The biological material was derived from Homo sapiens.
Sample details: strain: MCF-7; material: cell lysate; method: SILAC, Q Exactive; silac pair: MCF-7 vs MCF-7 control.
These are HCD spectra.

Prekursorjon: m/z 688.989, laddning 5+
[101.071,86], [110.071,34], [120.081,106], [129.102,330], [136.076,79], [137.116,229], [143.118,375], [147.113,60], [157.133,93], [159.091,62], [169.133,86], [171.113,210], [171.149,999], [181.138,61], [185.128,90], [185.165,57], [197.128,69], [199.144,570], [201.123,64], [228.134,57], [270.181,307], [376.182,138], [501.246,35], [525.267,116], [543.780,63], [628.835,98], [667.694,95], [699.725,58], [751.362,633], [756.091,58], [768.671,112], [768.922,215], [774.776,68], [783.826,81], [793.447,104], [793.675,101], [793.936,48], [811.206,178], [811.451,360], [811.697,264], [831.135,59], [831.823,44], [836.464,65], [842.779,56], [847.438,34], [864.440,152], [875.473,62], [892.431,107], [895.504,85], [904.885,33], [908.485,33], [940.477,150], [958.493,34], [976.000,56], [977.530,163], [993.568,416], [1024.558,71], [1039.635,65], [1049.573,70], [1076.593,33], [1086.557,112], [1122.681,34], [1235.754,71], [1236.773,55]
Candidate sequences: {"VVAVGSGSKGKGGEIQPVSVKVGDKVLLPEYGGTK selected as M+1": 0.85}
PTMs: none
Chemical formula: C153H259N41O48
Calculated monoisotopic mass: 3438.9086 Da
Protein match: 10 kDa heat shock protein, mitochondrial (HSPE1, P61604)
Protein's organism: Homo sapiens
Measured neutral mass: 3439.909 Da (M+1 peak)
Residues the ladder does not order: G5-Q16, P17-V18, S19-K25, P29-E30, Y31-T34
Identified fragments:
[101.071,86] immonium Q, [110.071,34] none, [120.081,106] none, [129.102,330] y1-H2O, [136.076,79] immonium Y, [137.116,229] none, [143.118,375] internal-VA-CO, [147.113,60] y1, [157.133,93] none, [159.091,62] none, [169.133,86] internal-PV-CO, [171.113,210] internal-VA, [171.149,999] a2, [181.138,61] none, [185.128,90] none, [185.165,57] none, [197.128,69] internal-PV, [199.144,570] b2, [201.123,64] none, [228.134,57] internal-AVG, [270.181,307] b3, [376.182,138] y7++, [501.246,35] none, [525.267,116] y5, [543.780,63] none, [628.835,98] none, [667.694,95] none, [699.725,58] none, [751.362,633] y7, [756.091,58] none, [768.671,112] none, [768.922,215] none, [774.776,68] none, [783.826,81] none, [793.447,104] y15-H2O++, [793.675,101] none, [793.936,48] y15-NH3++, [811.206,178] none, [811.451,360] none, [811.697,264] none, [831.135,59] none, [831.823,44] none, [836.464,65] none, [842.779,56] none, [847.438,34] none, [864.440,152] y8, [875.473,62] none, [892.431,107] none, [895.504,85] y17++, [904.885,33] none, [908.485,33] none, [940.477,150] none, [958.493,34] none, [976.000,56] none, [977.530,163] y9, [993.568,416] y19++, [1024.558,71] y31+++, [1039.635,65] none, [1049.573,70] none, [1076.593,33] y10, [1086.557,112] none, [1122.681,34] none, [1235.754,71] none, [1236.773,55] none